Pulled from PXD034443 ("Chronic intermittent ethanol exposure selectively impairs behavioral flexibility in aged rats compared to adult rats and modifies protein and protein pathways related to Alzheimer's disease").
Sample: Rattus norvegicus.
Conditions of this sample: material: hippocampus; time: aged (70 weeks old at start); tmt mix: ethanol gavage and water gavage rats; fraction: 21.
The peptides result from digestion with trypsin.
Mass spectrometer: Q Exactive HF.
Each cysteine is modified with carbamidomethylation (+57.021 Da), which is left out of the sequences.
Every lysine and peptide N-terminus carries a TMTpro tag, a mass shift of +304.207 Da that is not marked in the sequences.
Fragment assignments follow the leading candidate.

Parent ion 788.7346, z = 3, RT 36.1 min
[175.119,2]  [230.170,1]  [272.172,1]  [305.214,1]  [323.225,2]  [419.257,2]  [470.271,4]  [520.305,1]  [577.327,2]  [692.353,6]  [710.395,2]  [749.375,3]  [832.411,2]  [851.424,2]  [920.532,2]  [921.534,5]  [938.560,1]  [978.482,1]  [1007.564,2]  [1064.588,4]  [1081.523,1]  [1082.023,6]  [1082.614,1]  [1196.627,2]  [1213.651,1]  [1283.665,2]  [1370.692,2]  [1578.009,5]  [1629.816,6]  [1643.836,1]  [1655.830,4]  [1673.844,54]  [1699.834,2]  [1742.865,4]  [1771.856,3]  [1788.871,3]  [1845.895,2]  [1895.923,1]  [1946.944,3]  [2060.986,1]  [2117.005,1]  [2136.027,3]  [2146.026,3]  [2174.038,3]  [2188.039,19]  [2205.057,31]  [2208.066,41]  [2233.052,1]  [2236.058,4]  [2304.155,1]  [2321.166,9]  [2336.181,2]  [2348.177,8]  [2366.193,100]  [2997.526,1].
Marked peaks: 692.353 = b4, 1064.588 = y10-17, 1655.830 = y16-17, 470.271 = y4, 749.375 = b5, 419.257 = b1, 920.532 = y8-17, 577.327 = b3, 832.411 = b6-18, 175.119 = y1, 1007.564 = y9-17, 710.395 = y6-17, 978.482 = b7, 272.172 = y2, 520.305 = b2, 305.214 = whole tag
Matches: {"NTGN(+0.98)GTQSSMGSPLTRPTPR": "90%"}
Modifications: deamidation on N4; Molecular formula: C90[13C]7H163N29[15N]2O35S; Backbone bonds with an ion: 9 of 19; Taxon: Rattus norvegicus; Observed mass: 2363.182 Da